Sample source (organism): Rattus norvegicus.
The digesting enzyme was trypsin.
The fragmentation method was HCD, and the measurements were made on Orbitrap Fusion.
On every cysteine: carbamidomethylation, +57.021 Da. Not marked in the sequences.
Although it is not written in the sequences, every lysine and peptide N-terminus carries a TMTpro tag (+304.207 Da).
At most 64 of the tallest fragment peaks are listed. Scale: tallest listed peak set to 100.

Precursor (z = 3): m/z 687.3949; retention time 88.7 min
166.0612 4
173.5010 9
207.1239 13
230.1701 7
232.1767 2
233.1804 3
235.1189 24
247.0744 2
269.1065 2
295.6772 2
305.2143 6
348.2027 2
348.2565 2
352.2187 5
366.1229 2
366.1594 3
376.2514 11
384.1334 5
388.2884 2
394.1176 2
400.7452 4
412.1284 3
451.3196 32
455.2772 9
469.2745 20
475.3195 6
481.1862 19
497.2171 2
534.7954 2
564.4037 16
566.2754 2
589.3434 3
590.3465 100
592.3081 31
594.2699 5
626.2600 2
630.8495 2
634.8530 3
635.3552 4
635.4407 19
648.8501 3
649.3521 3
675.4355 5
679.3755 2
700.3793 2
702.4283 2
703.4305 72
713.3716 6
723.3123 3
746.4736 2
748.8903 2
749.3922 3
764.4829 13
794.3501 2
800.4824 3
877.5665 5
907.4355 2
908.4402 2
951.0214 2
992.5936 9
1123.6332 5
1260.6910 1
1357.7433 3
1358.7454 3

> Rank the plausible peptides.
1. AVDIPHMDIEALK: 0.99

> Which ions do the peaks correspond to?
451.3196 = y1 | 564.4037 = y2 | 635.4407 = y3 | 764.4829 = y4 | 877.5665 = y5 | 992.5936 = y6 | 1123.6332 = y7 | 1260.6910 = y8 | 630.8495 = y8++ | 1357.7433 = y9 | 679.3755 = y9++ | 376.2514 = b1 | 475.3195 = b2 | 590.3465 = b3 | 703.4305 = b4 | 800.4824 = b5 | 469.2745 = b6++ | 534.7954 = b7++ | 592.3081 = b8++ | 648.8501 = b9++ | 713.3716 = b10++ | 748.8903 = b11++ | 746.4736 = y4-H2O | 348.2565 = a1 | 675.4355 = a4 | 207.1239 = internal-PH-CO | 235.1189 = internal-PH | 247.0744 = internal-MD | 269.1065 = internal-HM | 348.2027 = internal-IPH | 366.1594 = internal-PHM | 384.1334 = internal-HMD | 481.1862 = internal-PHMD | 497.2171 = internal-HMDI | 594.2699 = internal-PHMDI | 723.3123 = internal-PHMDIE | 305.2143 = whole tag | 649.3521 = b9++ M+1 | 749.3922 = b11++ M+1 | 1358.7454 = y9 M+1